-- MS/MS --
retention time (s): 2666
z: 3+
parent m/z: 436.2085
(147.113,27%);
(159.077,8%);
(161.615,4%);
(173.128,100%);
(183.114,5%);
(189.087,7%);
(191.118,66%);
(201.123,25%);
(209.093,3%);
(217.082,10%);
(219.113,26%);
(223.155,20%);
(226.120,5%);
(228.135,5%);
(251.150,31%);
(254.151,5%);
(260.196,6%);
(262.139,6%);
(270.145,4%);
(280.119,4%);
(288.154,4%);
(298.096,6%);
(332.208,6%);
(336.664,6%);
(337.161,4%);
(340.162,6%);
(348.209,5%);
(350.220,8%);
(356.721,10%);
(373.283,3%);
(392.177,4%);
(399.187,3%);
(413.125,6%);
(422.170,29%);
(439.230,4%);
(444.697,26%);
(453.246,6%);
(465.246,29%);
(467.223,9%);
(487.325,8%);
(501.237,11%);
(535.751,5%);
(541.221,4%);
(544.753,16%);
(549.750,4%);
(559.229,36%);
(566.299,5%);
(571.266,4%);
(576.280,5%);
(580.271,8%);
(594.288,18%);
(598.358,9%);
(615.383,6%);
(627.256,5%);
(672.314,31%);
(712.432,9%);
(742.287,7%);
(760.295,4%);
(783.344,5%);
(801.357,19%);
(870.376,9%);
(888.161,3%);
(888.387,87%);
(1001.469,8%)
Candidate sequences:
* FASLSELHC(+57.02)DK, high, 99%
Mods: carbamidomethylation on C9
Formula: C56H87N15O19S
Theoretical neutral mass: 1305.6023 Da
Cleavages seen: 10 of 10
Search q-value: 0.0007
Measured neutral mass: 1305.604 Da
Peptide ends: one end was not made by the enzyme
Explained peaks: 147.11 y1, 262.14 y2, 422.17 y3, 559.23 y4, 280.12 y4++, 672.31 y5, 336.66 y5++, 801.36 y6, 888.39 y7, 444.70 y7++, 1001.47 y8, 501.24 y8++, 544.75 y9++, 580.27 y10++, 219.11 b2, 541.22 y4-H2O, 783.34 y6-H2O, 392.18 y6-H2O++, 870.38 y7-H2O, 535.75 y9-H2O++, 571.27 y10-H2O++, 191.12 a2, 159.08 internal AS, 173.13 internal SL-CO, 183.11 internal SL-H2O, 189.09 internal SE-CO, 201.12 internal SL, 217.08 internal SE, 223.16 internal LH-CO, 251.15 internal LH, 270.15 internal SLS-H2O, 288.15 internal SLS, 298.10 internal HC(+57.02), 413.13 internal HC(+57.02)D, 467.22 internal SELH

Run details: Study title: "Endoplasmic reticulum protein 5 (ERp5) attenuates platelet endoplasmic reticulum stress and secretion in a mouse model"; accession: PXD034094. The sample is from Mus musculus. Washed mouse platelets stimulated with thrombin (0.5 U/ml, 5 min); releasate and pellet lysed in SDC, reduced, alkylated, trypsin-digested, StageTip cleanup; nanoLC C18 50 cm, 70 min gradient, Orbitrap DDA top-20 HCD. The sample: genotype: wild type; material: platelet releasate; treatment: thrombin 0.5 U/ml; time: 5 min; sex: male. Proteolytic enzyme: trypsin. Instrument and fragmentation method: Q Exactive HF, HCD.